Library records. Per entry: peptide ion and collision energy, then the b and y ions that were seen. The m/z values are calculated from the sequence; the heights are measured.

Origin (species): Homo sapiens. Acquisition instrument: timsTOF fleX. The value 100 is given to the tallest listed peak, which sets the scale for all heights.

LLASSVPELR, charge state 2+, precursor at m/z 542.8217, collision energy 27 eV
227.18/63% [b2]
571.34/23% [b6]
797.44/8% [b8]
858.47/100% [y8]
971.55/17% [y9]

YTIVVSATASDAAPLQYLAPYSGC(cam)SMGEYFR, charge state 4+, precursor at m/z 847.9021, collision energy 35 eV
727.30/79% [y12++]
802.36/15% [y6]
1069.99/100% [y18++]
1105.51/63% [y19++]
1453.59/49% [y12]

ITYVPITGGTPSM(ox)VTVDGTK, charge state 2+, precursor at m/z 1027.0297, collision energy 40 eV
378.20/95% [b3]
477.27/80% [b4]
574.32/100% [b5]
620.33/71% [y6]
687.41/66% [b6]
788.46/95% [b7]
845.48/88% [b8]
1003.55/18% [b10]
1050.51/64% [y10]
1208.58/16% [y12]
1265.60/77% [y13]
1479.74/57% [y15]
1576.79/82% [y16]

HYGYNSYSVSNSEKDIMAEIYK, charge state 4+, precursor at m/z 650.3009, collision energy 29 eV
310.18/22% [y2]
358.15/19% [b3]
423.26/41% [y3]
434.24/29% [y7++]
443.18/40% [b7++]
486.70/35% [b8++]
521.21/53% [b4]
552.30/43% [y4]
623.34/8% [y5]
635.26/47% [b5]
663.83/25% [y11++]
720.86/31% [y12++]
722.29/57% [b6]
754.38/27% [y6]
764.37/72% [y13++]
813.91/32% [y14++]
857.42/100% [y15++]
866.37/20% [b15++]
867.46/15% [y7]
885.35/16% [b7]
922.91/15% [b16++]
938.95/42% [y16++]
972.38/14% [b8]
982.47/7% [y17++]
982.49/7% [y8]
1071.45/3% [b9]
1110.59/23% [y9]

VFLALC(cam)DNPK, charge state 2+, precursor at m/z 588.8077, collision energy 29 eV
247.14/52% [b2]
360.23/43% [b3]
431.27/7% [b4]
633.27/40% [y5]
746.35/43% [y6]
817.39/100% [y7]
930.47/47% [y8]
1077.54/40% [y9]

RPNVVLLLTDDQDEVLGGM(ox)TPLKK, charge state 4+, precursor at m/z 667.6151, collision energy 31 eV
340.22/31% [b6++]
368.20/32% [b3]
395.73/52% [y7++]
396.76/42% [b7++]
424.24/20% [y8++]
453.30/26% [b8++]
467.27/23% [b4]
480.78/59% [y9++]
485.34/29% [y4]
503.82/24% [b9++]
530.32/39% [y10++]
566.34/45% [b5]
586.39/40% [y5]
679.42/59% [b6]
716.38/29% [y13++]
733.43/27% [y6]
740.39/33% [b13++]
773.89/36% [y14++]
790.45/9% [y7]
792.51/100% [b7]
804.92/20% [b14++]
831.41/20% [y15++]
847.47/29% [y8]
881.93/61% [y16++]
905.59/26% [b8]
938.47/32% [y17++]
960.55/28% [y9]
995.01/43% [y18++]
1006.64/22% [b9]
1051.56/26% [y19++]
1059.62/9% [y10]
1188.67/12% [y11]
1303.69/6% [y12]

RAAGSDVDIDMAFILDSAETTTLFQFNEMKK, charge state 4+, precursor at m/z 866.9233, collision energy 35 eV
443.24/73% [b5]
500.74/69% [b10++]
566.26/54% [b11++]
649.33/10% [y5]
772.36/75% [b8]
844.42/66% [y14++]
885.44/13% [b9]
887.94/73% [y15++]
924.46/58% [y7]
945.45/85% [y16++]
1000.47/45% [b10]
1001.99/51% [y17++]
1058.54/100% [y18++]
1132.07/46% [y19++]
1167.59/100% [y20++]
1285.66/24% [y10]
1290.62/74% [y22++]

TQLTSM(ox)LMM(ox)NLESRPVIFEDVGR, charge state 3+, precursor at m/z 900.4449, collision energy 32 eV
444.25/26% [b4]
531.28/83% [b5]
594.33/76% [y10++]
637.85/86% [y11++]
791.40/49% [b7]
834.89/54% [b14++]
954.97/100% [y16++]
1011.51/91% [y17++]
1031.55/62% [y9]
1085.03/40% [y18++]
1128.54/51% [y19++]
1179.07/45% [y20++]
1235.61/63% [y21++]

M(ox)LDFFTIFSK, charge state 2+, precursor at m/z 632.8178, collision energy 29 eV
595.34/45% [y5]
742.41/100% [y6]
884.42/73% [b7]
889.48/100% [y7]
1004.51/16% [y8]
1117.59/20% [y9]
1118.52/55% [b9]

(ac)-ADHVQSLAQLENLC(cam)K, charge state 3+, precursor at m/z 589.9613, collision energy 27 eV
307.14/43% [y2]
366.14/51% [b3]
432.71/64% [b8++]
452.73/74% [y7++]
465.21/10% [b4]
534.27/34% [y4]
593.27/9% [b5]
663.31/61% [y5]
680.30/100% [b6]
776.40/77% [y6]
793.38/86% [b7]
864.42/72% [b8]
904.46/40% [y7]
975.49/42% [y8]
992.48/31% [b9]